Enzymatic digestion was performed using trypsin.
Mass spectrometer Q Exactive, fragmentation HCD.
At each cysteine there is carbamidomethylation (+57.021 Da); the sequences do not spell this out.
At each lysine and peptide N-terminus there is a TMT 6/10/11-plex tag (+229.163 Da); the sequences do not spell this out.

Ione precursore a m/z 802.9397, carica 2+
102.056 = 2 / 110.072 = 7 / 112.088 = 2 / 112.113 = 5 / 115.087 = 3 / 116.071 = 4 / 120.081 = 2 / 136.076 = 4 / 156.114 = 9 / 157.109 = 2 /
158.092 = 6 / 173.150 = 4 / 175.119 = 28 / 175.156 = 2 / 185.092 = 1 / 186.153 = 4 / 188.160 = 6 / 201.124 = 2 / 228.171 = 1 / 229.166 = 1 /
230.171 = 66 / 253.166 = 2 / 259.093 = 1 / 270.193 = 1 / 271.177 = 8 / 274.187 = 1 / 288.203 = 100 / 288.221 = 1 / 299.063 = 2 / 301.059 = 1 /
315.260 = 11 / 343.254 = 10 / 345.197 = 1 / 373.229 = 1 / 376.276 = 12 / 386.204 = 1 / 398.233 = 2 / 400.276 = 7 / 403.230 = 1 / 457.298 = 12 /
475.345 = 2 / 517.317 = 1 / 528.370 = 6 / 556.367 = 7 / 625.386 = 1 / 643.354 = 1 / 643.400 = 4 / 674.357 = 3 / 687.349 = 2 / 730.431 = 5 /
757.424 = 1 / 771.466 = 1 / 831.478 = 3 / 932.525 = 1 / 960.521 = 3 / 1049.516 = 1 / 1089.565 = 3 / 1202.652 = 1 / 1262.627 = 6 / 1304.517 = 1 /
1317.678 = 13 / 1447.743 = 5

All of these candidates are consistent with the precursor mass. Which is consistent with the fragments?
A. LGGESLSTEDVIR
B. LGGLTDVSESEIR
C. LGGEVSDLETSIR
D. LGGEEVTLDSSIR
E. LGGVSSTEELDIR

Answer: E, LGGVSSTEELDIR. b and y ions matched in the spectrum: 7 for A, 7 for B, 7 for C, 7 for D and 16 for E.

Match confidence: 0.99
Peaks accounted for: [(102.056, "Imm-E"), (112.088, "Imm-R-NH3"), (157.109, "y1-H2O"), (158.092, "y1-NH3"), (175.119, "y1"), (230.171, "whole tag"), (259.093, "int. EE"), (270.193, "y2-H2O"), (271.177, "y2-NH3"), (288.203, "y2"), (315.260, "a1"), (343.254, "b1"), (386.204, "y3-NH3"), (400.276, "b2"), (403.230, "y3"), (457.298, "b3"), (528.370, "a4"), (556.367, "b4"), (625.386, "b5-H2O"), (643.400, "b5"), (730.431, "b6"), (831.478, "b7"), (932.525, "a8"), (960.521, "b8"), (1049.516, "y9"), (1089.565, "b9"), (1202.652, "b10"), (1262.627, "y12"), (1317.678, "b11")]